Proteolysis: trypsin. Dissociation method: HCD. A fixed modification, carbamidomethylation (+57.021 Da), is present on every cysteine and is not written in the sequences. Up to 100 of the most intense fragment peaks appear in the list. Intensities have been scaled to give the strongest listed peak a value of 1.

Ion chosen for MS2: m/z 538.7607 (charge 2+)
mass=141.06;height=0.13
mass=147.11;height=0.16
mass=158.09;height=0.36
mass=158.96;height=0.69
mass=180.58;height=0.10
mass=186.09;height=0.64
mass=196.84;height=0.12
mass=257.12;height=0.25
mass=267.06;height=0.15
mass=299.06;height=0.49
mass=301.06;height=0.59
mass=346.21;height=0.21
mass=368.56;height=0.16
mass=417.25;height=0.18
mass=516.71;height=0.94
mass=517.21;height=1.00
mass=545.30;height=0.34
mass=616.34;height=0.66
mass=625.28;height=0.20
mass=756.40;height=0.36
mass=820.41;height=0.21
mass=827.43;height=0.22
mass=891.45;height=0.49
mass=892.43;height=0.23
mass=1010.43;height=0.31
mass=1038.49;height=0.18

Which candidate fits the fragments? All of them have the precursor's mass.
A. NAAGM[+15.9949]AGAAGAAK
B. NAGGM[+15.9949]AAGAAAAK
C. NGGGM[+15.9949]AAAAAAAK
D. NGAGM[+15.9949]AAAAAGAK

Option A.

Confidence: near certain, 99%
Fragment assignments: 147.11 is y1 | 158.09 is a2 | 186.09 is b2 | 257.12 is b3 | 346.21 is y4 | 417.25 is y5 | 545.30 is y7 | 616.34 is y8 | 756.40 is y10-CH4SO | 820.41 is y10 | 891.45 is y11